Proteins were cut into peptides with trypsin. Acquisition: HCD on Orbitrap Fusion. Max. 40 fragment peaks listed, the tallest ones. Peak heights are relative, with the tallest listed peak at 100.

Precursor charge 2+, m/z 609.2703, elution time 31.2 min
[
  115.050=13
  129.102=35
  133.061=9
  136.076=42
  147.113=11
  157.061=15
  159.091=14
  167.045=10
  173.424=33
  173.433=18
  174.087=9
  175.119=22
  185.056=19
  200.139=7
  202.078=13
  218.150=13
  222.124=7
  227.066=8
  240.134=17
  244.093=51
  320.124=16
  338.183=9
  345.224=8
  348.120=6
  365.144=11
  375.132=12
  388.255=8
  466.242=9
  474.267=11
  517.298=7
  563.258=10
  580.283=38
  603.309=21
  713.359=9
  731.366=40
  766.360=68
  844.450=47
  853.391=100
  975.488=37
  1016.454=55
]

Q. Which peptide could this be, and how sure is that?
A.
* SNYSWNQYR | 0.99

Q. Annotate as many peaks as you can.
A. y1 175.12; y2 338.18; y3 466.24; y4 580.28; y5 766.36; y6 853.39; y7 1016.45; b3 365.14; y4-NH3 563.26; b2-NH3 185.06; b3-NH3 348.12; a2 174.09; Y immonium 136.08; W immonium 159.09

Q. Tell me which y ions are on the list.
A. y1, y2, y3, y4, y5, y6 and y7.

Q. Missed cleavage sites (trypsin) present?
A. There are none.

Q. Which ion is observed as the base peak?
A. The signal at m/z 853.391 is annotated y6: the last 6 residues (SWNQYR), charge 1+.